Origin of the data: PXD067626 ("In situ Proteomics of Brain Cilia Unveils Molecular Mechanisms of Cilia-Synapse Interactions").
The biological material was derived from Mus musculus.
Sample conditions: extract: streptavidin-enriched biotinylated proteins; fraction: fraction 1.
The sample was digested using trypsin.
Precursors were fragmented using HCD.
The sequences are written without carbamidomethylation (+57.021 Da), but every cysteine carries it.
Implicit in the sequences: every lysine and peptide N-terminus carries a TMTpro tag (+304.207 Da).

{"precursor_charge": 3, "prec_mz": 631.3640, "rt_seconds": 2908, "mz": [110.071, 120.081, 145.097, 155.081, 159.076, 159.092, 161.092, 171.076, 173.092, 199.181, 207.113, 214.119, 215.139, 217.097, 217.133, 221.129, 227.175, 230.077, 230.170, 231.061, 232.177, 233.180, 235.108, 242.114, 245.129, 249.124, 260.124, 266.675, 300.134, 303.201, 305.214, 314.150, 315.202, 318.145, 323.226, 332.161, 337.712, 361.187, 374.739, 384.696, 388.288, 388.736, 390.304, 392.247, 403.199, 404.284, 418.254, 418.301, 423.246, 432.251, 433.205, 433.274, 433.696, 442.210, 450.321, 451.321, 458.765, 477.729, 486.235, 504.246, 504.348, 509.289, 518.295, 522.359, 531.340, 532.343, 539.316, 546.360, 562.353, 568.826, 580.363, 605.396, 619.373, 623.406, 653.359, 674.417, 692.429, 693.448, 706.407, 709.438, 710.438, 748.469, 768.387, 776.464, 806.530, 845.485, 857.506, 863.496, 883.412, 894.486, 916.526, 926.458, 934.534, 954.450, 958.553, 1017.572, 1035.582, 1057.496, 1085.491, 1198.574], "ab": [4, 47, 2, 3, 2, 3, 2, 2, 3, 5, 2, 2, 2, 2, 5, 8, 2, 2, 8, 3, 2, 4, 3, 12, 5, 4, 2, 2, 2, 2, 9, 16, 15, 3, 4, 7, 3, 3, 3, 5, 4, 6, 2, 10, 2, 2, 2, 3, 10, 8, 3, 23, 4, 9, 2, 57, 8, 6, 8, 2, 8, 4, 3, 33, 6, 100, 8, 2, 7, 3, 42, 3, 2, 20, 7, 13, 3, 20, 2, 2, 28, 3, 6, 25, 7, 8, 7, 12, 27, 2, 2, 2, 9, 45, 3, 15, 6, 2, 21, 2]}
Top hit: QVPFSATFSTAK (very high, 99%)
Modified residues: only the fixed ones; Theoretical neutral mass: 1891.0700 Da; From protein: Synergin gamma (Synrg, Q5SV85); Order not shown by the fragments: P3-F4
Explained peaks: 120.081 is immonium F, 145.097 is int AT-CO, 155.081 is int AT-H2O, 159.076 is int SA, 173.092 is int AT, 207.113 is int FS-CO, 217.097 is int FS-H2O, 217.133 is int PF-CO, 221.129 is int TF-CO, 235.108 is int FS, 242.114 is int SAT-H2O, 245.129 is int PF, 249.124 is int TF, 260.124 is int SAT, 303.201 is y(3)-H2O^2, 305.214 is intact tag, 314.150 is int PFS-H2O, 332.161 is int PFS, 403.199 is int PFSA, 433.274 is b(1), 451.321 is y(1), 504.246 is int PFSAT, 504.348 is a(2), 522.359 is y(2), 532.343 is b(2), 605.396 is y(3)-H2O, 623.406 is y(3), 692.429 is y(4)-H2O, 710.438 is y(4), 748.469 is a(4), 776.464 is b(4), 845.485 is b(5)-H2O, 857.506 is y(5), 863.496 is b(5), 916.526 is b(6)-H2O, 934.534 is b(6), 958.553 is y(6), 1017.572 is b(7)-H2O, 1035.582 is b(7)